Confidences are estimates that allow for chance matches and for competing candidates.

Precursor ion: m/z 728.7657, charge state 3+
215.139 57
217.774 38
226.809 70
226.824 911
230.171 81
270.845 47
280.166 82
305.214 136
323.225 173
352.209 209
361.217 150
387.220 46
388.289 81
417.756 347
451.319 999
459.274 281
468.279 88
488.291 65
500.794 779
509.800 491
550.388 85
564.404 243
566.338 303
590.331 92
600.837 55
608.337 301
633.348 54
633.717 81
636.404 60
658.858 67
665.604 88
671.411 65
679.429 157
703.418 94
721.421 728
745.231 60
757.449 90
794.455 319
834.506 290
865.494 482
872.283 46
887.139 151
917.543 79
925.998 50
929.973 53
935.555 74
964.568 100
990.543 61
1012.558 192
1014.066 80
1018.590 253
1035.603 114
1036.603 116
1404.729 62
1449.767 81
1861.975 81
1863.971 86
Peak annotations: y1 +K(+304.21) = 451.319; y2 +I = 564.404; y3 +D = 679.429; y4 +D = 794.455; y5 +A = 865.494; y6 +V = 964.568; y7 +A = 1035.603; b3 +(+304.21)-AMT = 608.337; b4 +L = 721.421; b5 +L = 834.506; b6 +T = 935.555; b7 +T = 1036.603; y8-NH3^2+ = 566.338; b3-H2O = 590.331; b4-H2O = 703.418; b6-H2O = 917.543; b7-H2O = 1018.590; TL internal = 215.139; TTLA internal = 387.220; tag ion = 305.214
Leading candidate: (+304.21)-AMTLLTTLAVADDIK(+304.21)
Probability correct: 99%
Modifications: a TMTpro tag on the N-terminus and a TMTpro tag on K15; Precursor error: +0.9 ppm; Bonds covered: 12 of 14; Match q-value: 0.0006; Order not shown by the fragments: A1-T3

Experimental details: Digest: trypsin. For these measurements the instrument was Orbitrap Fusion Lumos.